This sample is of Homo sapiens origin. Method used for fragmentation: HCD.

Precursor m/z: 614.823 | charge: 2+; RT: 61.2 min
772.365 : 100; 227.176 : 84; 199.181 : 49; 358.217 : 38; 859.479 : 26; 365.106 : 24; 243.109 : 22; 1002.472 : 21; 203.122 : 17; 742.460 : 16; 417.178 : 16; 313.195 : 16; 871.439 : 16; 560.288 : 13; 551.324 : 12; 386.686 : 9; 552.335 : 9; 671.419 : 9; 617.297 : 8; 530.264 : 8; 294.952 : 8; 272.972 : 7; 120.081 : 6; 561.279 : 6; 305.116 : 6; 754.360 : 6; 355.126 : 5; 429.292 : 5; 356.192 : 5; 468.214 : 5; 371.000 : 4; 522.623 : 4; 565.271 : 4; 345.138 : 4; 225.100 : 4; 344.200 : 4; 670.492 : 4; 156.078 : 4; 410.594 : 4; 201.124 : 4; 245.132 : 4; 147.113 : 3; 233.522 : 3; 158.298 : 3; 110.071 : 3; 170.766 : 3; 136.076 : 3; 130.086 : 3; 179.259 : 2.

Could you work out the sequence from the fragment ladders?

Neutral precursor mass: 1227.631 Da, from m/z 614.823 at charge 2+.

y fragments, read from the C-terminus, starting with one water and one proton (19.018):
y1 156.078: +137.060 = H
y2 243.109: +87.031 = S
y3 356.192: +113.083 = L/I
y5 560.288: +204.096 = perhaps F + G (order unknown)
y7 772.365: +212.077 = perhaps D + P (order unknown)
y8 871.439: +99.074 = V
y9 1002.472: +131.033 = M
Subtract the last y ion from the whole peptide (MH+): 226.17 = a gap consistent with L/I + L/I

The b series goes from the N-terminus, and its starting value is a proton (1.007):
b2 227.176: +226.169 = a gap consistent with L/I + L/I
b3 358.217: +131.041 = M

Result: [226.169]MV[212.077][204.096]LSH, incomplete where a mass is shown. L stands for leucine or isoleucine, which have the same mass.

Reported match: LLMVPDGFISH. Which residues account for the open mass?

- LL: calculated 226.168, observed 226.169
- PD: calculated 212.080, observed 212.077
- GF: calculated 204.090, observed 204.096
Total: 1227.632 Da calculated, 1227.631 Da from the precursor.

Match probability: 99%
Matched peaks: 156.078 y1+; 243.109 y2+; 356.192 y3+; 560.288 y5+; 772.365 y7+; 386.686 y7++; 871.439 y8+; 1002.472 y9+; 227.176 b2+; 358.217 b3+; 225.100 y2-H2O+; 754.360 y7-H2O+; 199.181 a2+; 201.124 int. IS; 245.132 int. LM; 344.200 int. LMV; 417.178 int. PDGF; 530.264 int. PDGFI; 617.297 int. PDGFIS; 110.071 imm. H; 120.081 imm. F